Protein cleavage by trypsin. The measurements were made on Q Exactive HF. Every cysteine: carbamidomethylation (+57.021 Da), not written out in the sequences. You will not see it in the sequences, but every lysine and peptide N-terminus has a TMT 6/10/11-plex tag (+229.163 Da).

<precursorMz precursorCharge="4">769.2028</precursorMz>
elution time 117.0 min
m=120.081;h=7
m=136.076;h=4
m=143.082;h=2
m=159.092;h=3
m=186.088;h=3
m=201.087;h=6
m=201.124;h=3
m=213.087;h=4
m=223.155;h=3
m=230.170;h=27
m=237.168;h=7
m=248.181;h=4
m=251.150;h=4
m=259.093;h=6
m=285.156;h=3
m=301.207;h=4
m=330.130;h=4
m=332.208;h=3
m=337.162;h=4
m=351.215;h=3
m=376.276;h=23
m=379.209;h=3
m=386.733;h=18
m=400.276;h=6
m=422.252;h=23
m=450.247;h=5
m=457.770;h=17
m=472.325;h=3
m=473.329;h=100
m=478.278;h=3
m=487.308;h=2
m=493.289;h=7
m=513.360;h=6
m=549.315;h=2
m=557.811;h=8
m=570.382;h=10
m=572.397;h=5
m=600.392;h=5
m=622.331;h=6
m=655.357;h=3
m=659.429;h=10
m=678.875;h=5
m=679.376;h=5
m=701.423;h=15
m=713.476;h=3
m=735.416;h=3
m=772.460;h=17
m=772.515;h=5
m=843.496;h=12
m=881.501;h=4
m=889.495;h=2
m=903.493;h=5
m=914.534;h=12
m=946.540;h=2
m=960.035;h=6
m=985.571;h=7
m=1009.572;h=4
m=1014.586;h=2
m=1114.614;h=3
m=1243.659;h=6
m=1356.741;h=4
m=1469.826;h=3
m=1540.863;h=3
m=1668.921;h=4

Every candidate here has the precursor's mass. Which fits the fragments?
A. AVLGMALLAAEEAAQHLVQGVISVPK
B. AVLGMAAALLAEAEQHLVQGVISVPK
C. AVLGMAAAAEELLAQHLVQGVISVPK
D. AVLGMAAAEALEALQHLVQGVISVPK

C, AVLGMAAAAEELLAQHLVQGVISVPK.

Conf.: firm, 99%
Labelled peaks: 376.276 -> y1 | 473.329 -> y2 | 237.168 -> y2^2 | 572.397 -> y3 | 659.429 -> y4 | 772.515 -> y5 | 301.207 -> b1 | 400.276 -> b2 | 513.360 -> b3 | 570.382 -> b4 | 701.423 -> b5 | 772.460 -> b6 | 843.496 -> b7 | 914.534 -> b8 | 985.571 -> b9 | 1114.614 -> b10 | 1243.659 -> b11 | 1356.741 -> b12 | 1469.826 -> b13 | 1540.863 -> b14 | 1668.921 -> b15 | 903.493 -> b16^2 | 960.035 -> b17^2 | 1009.572 -> b18^2 | 143.082 -> internal AA | 186.088 -> internal QG | 201.087 -> internal AE | 201.124 -> internal IS | 223.155 -> internal HL-CO | 251.150 -> internal HL | 259.093 -> internal EE | 285.156 -> internal VQG | 330.130 -> internal AEE | 337.162 -> internal AQH | 379.209 -> internal QHL | 450.247 -> internal LAQH | 478.278 -> internal QHLV | 230.170 -> cleaved tag